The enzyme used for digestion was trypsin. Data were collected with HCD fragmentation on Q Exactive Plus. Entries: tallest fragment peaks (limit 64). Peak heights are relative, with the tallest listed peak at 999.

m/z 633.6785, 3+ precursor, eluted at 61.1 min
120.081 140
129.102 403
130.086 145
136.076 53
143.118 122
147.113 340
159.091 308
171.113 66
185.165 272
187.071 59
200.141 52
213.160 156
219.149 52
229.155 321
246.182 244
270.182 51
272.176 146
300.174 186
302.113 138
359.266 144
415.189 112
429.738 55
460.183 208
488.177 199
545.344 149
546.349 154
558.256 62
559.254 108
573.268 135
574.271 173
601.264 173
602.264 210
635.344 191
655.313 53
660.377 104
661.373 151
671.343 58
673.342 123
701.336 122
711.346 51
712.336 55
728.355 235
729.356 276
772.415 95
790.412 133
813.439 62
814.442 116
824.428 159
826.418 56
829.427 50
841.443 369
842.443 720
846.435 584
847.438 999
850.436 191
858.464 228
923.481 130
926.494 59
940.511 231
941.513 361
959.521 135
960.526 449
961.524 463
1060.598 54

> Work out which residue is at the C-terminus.
The residue is lysine (K).

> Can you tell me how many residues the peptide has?
The peptide has 17 residues.

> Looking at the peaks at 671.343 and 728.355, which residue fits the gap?
For a gap of 57.012, the match is glycine (G), with residue mass 57.021.

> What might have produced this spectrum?
AKDNELGLVLGEDWIVK
Estimated probability: 99%

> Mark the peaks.
129.102 [y1-H2O], 130.086 [y1-NH3], 147.113 [y1], 159.091 [Imm-W], 200.141 [b2], 229.155 [y2-NH3], 246.182 [y2], 270.182 [int GLV], 359.266 [y3], 488.177 [int GEDW], 545.344 [y4], 558.256 [b5], 660.377 [y5], 671.343 [b6], 728.355 [b7], 824.428 [b8-NH3], 841.443 [b8], 846.435 [y7], 923.481 [b9-NH3], 940.511 [b9], 941.513 [y8-H2O], 959.521 [y8]